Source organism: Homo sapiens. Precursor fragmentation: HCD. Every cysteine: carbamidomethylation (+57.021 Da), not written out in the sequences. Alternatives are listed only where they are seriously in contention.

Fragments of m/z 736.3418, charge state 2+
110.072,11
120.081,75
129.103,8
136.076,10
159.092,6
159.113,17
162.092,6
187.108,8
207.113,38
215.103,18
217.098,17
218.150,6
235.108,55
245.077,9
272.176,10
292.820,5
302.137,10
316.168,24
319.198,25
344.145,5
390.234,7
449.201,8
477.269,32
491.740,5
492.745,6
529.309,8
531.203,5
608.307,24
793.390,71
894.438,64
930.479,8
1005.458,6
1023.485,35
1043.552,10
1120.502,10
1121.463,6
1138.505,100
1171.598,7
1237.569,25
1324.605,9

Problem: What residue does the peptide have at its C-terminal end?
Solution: Lysine, symbol K.

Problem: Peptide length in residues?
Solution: Peptide length = 14 residues.

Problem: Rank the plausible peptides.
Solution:
- FSVDETGQMSATAK	high

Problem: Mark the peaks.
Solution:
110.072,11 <?>
120.081,75 <immonium F>
129.103,8 <y1-H2O+>
136.076,10 <?>
159.092,6 <?>
159.113,17 <int. SV-CO>
162.092,6 <?>
187.108,8 <int. SV>
207.113,38 <a2+>
215.103,18 <int. VD>
217.098,17 <b2-H2O+>
218.150,6 <y2+>
235.108,55 <b2+>
245.077,9 <int. DE>
272.176,10 <?>
292.820,5 <?>
302.137,10 <int. SVD>
316.168,24 <b3-H2O+>
319.198,25 <y3+>
344.145,5 <int. VDE>
390.234,7 <y4+>
449.201,8 <b4+>
477.269,32 <y5+>
491.740,5 <?>
492.745,6 <?>
529.309,8 <?>
531.203,5 <?>
608.307,24 <y6+>
793.390,71 <y8+>
894.438,64 <y9+>
930.479,8 <?>
1005.458,6 <y10-H2O+>
1023.485,35 <y10+>
1043.552,10 <?>
1120.502,10 <y11-H2O+>
1121.463,6 <y11-NH3+>
1138.505,100 <y11+>
1171.598,7 <?>
1237.569,25 <y12+>
1324.605,9 <y13+>

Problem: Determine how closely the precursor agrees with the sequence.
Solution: The error is +2.0 ppm relative to the theoretical m/z of 736.3403.

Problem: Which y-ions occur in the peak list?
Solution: y2, y3, y4, y5, y6, y8, y9, y10, y11, y12 and y13.

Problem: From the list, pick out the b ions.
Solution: b2 and b4.

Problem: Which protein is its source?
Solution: Retinol-binding protein 4 (RBP4, P02753), residues 63 to 76.